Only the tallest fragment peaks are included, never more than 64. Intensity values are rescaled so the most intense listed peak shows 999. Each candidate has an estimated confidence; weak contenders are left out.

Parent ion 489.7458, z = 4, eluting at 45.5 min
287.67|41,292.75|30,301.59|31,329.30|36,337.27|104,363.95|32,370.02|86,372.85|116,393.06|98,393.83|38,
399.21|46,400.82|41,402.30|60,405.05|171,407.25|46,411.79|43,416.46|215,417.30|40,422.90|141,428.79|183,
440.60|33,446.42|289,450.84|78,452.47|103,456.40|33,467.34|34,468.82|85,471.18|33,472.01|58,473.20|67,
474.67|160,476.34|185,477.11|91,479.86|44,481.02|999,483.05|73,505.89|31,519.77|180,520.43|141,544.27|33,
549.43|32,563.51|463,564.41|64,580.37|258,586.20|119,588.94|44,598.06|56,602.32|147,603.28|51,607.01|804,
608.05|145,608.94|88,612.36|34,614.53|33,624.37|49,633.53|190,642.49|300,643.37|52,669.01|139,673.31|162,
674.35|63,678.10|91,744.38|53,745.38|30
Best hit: SIKDSAAASSSEEHSKPKP
Confidence: very high
Molecular formula: C81H134N24O32
Intensity explained: 43%
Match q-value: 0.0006
Source protein: Uncharacterized protein (KIW84_012826, A0A9D5BIT8)
Residues: 166-184
Measured neutral mass: 1954.954 Da
Order not shown by the fragments: S1-I2, D4-A6, S11-P19
Assigned peaks: 607.01: y11²⁺ | 563.51: y10²⁺ | 642.49: y12²⁺ | 416.46: b9²⁺ | 476.34: y8²⁺ or y14³⁺ | 428.79: y12³⁺ | 519.77: y9²⁺ | 405.05: y11³⁺ | 673.31: b7 | 602.32: b6 | 586.20: y17³⁺ | 372.85: b8²⁺ | 337.27: b7²⁺ | 678.10: y13²⁺ | 674.35: b7 isotope | 603.28: b6 isotope | 329.30: b3

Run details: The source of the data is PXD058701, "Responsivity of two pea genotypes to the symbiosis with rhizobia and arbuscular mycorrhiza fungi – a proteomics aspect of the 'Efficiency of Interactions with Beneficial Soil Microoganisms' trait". Sample organism: Lathyrus oleraceus. Experimental condition: strain: k-3358 (low responsive); material: root; treatment: Rhizobium leguminosarum bv. viciae RCAM 1026 + arbuscular mycorrhizal fungi; time: 4 weeks growth; medium: non-sterile soil. The digesting enzyme was trypsin. Spectra were acquired by CID fragmentation; the instrument was LTQ Orbitrap. Fragments were measured at unit resolution, so match them within 0.5 m/z.